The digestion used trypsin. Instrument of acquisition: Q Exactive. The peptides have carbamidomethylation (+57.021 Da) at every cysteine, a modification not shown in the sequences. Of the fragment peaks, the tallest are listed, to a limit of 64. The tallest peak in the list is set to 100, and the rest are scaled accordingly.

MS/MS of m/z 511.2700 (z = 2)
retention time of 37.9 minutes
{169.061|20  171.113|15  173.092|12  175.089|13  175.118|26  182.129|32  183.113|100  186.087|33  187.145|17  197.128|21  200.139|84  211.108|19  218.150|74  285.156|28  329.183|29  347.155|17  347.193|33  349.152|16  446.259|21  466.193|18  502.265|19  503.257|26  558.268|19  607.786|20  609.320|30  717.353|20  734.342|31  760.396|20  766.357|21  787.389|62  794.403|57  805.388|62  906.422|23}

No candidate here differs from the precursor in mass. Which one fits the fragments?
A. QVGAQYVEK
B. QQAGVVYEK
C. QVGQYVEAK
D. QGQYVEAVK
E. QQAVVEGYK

C fits best. Ion matches (b and y): 2 for A, 0 for B, 6 for C, 2 for D and 0 for E.

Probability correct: 99%
Annotated peaks:
200.139	a2
218.150	y2
794.403	y7
347.193	y3
609.320	y5
329.183	y3-H2O
285.156	b3
446.259	y4
502.265	prec-H2O^2
558.268	b5-H2O
211.108	b2-NH3
349.152	internal GQY